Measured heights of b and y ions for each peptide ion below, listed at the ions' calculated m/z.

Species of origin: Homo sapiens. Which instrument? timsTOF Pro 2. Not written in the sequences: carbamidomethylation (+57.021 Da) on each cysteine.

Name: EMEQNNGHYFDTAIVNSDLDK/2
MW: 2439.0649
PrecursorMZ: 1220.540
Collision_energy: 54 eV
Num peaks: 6
375.224 100 y3
490.251 35 y4
691.326 46 y6
790.394 42 y7
1103.421 26 b9
1250.490 40 b10

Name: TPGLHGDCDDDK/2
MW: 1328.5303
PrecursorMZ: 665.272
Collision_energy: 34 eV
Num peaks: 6
377.167 41 y3
506.272 49 b5
563.294 38 b6
824.273 100 y7
961.332 38 y8
1131.437 60 y10

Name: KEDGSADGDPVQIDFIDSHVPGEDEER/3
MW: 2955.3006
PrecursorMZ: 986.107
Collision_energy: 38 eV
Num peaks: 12
373.172 52 b3
486.699 100 b10++
734.295 55 y6
831.348 63 y7
875.338 15 b9
930.416 43 y8
943.432 25 y16++
1063.487 76 b20++
1071.459 51 b11
1127.517 95 y20++
1292.575 84 y24++
1414.610 67 y26++

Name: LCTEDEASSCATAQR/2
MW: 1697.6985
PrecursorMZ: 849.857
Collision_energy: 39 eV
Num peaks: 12
375.170 73 b3
475.262 58 y4
619.239 31 b5
706.330 100 y6
819.319 70 b7
880.394 57 y8
951.431 55 y9
1080.474 25 y10
1195.501 53 y11
1224.451 37 b11
1324.543 35 y12
1425.591 45 y13

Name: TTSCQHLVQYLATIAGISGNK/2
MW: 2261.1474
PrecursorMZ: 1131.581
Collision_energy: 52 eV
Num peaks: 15
318.177 100 y3
405.209 18 y4
518.293 55 y5
575.315 44 y6
646.352 63 y7
715.283 23 b6
828.367 44 b7
860.484 33 y9
927.435 58 b8
931.521 42 y10
1044.605 34 y11
1055.494 54 b9
1207.668 22 y12
1218.557 24 b10
1402.678 47 b12

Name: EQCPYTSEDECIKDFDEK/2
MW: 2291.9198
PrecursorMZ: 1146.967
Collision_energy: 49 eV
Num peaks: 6
538.251 100 y4
781.373 80 y6
995.378 61 b8
1183.530 30 y9
1298.557 41 y10
1514.631 52 y12

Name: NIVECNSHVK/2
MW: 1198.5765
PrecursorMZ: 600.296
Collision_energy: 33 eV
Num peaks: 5
470.272 43 y4
584.315 47 y5
744.346 78 y6
873.388 98 y7
972.457 100 y8

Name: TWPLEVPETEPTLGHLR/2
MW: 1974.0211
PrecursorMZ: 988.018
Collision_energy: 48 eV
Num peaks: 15
288.134 100 b2
385.187 59 b3
425.262 38 y3
498.271 38 b4
627.314 26 b5
726.382 80 b6
793.468 47 y7
922.510 40 y8
1023.558 33 y9
1152.601 35 y10
1182.568 30 b10
1249.654 69 y11
1348.722 28 y12
1477.765 42 y13
1550.774 37 b14

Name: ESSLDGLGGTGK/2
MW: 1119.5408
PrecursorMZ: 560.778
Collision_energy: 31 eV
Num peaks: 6
305.182 26 y3
419.225 25 y5
589.330 21 y7
704.357 100 y8
817.441 66 y9
904.473 33 y10

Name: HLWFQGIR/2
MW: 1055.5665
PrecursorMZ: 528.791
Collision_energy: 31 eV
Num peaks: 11
251.150 22 b2
345.224 11 y3
437.230 17 b3
473.283 37 y4
584.298 8 b4
620.352 55 y5
712.357 6 b5
769.378 10 b6
806.431 100 y6
882.462 5 b7
919.515 61 y7

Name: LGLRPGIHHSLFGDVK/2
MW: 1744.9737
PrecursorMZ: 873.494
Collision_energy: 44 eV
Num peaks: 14
418.230 100 y4
440.298 50 b4
537.351 62 b5
565.298 63 y5
594.372 85 b6
678.382 60 y6
707.456 37 b7
765.414 43 y7
844.515 66 b8
902.473 43 y8
981.574 34 b9
1039.532 27 y9
1306.690 30 y12
1328.759 44 b12

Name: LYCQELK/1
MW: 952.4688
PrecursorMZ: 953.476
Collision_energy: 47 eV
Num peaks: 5
389.239 45 y3
437.185 59 b3
677.329 100 y5
694.286 78 b5
807.371 40 b6

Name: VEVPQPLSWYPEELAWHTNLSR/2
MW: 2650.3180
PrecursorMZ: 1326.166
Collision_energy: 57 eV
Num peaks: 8
553.298 100 b5
590.326 71 y5
727.385 75 y6
763.435 74 b7
850.467 68 b8
984.501 56 y8
1097.585 41 y9
1199.609 43 b10